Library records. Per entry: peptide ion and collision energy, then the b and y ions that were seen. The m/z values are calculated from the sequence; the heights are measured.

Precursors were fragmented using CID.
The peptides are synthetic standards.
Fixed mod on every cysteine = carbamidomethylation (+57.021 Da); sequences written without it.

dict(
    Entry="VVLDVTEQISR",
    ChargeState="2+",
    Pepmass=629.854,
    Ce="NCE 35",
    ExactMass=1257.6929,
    peaks=[(199.144,15,"b2"),(262.151,25,"y2"),(312.228,8,"b3"),(367.196,1,"y6++"),(375.235,16,"y3"),(416.730,2,"y7++"),(427.255,24,"b4"),(474.243,1,"y8++"),(503.294,24,"y4"),(526.324,36,"b5"),(530.785,64,"y9++"),(580.320,6,"y10++"),(627.371,1,"b6"),(632.336,1,"y5"),(733.384,100,"y6"),(756.414,10,"b7"),(832.452,30,"y7"),(884.472,14,"b8"),(947.479,53,"y8"),(997.556,34,"b9"),(1060.563,87,"y9"),(1084.589,12,"b10"),(1159.632,1,"y10")]
)

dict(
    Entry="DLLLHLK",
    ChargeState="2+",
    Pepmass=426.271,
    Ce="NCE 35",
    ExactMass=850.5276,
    peaks=[(147.113,3,"y1"),(229.118,27,"b2"),(255.674,1,"y4++"),(260.197,11,"y2"),(312.216,8,"y5++"),(342.202,11,"b3"),(353.218,1,"b6++"),(368.758,37,"y6++"),(397.256,19,"y3"),(455.286,3,"b4"),(510.340,60,"y4"),(592.345,11,"b5"),(623.424,100,"y5"),(705.429,10,"b6"),(736.508,1,"y6")]
)

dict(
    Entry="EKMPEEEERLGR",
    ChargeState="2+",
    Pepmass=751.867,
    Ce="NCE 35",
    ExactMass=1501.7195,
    peaks=[(232.140,1,"y2"),(258.145,5,"b2"),(345.224,12,"y3"),(380.209,1,"y6++"),(389.185,13,"b3"),(437.187,1,"b7++"),(444.730,4,"y7++"),(486.238,2,"b4"),(501.326,15,"y4"),(509.252,2,"y8++"),(557.778,61,"y9++"),(579.758,1,"b9++"),(615.281,7,"b5"),(623.298,42,"y10++"),(630.368,25,"y5"),(636.300,1,"b10++"),(664.811,2,"b11++"),(687.346,100,"y11++"),(744.323,12,"b6"),(759.411,5,"y6"),(873.366,6,"b7"),(888.453,14,"y7"),(1002.408,6,"b8"),(1017.496,1,"y8"),(1114.549,19,"y9"),(1158.510,3,"b9"),(1245.589,3,"y10"),(1271.594,1,"b10"),(1328.615,10,"b11")]
)

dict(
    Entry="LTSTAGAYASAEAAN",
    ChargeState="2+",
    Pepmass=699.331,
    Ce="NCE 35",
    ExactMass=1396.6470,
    peaks=[(204.098,1,"y2"),(215.139,1,"b2"),(275.135,2,"y3"),(302.171,4,"b3"),(403.219,3,"b4"),(404.178,5,"y4"),(474.256,7,"b5"),(475.215,4,"y5"),(531.277,5,"b6"),(562.247,19,"y6"),(602.314,29,"b7"),(633.284,100,"y7"),(765.378,13,"b8"),(796.347,24,"y8"),(836.415,14,"b9"),(867.384,1,"y9"),(923.447,4,"b10"),(924.406,6,"y10"),(994.484,6,"b11"),(995.443,4,"y11"),(1096.491,1,"y12"),(1123.527,7,"b12"),(1194.564,5,"b13"),(1265.601,9,"b14"),(1284.570,1,"y14")]
)

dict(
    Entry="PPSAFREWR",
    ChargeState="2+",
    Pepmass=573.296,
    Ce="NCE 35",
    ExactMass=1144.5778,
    peaks=[(175.119,4,"y1"),(195.113,1,"b2"),(282.145,1,"b3"),(323.675,1,"y4++"),(353.182,1,"b4"),(361.198,100,"y2"),(393.201,1,"b7++"),(397.209,1,"y5++"),(432.727,1,"y6++"),(476.243,12,"y7++"),(486.240,2,"b8++"),(490.241,4,"y3"),(500.250,3,"b5"),(524.770,34,"y8++"),(646.342,1,"y4"),(656.352,7,"b6"),(785.394,88,"b7"),(793.410,1,"y5"),(864.448,1,"y6"),(951.480,2,"y7"),(971.473,10,"b8"),(1048.532,2,"y8")]
)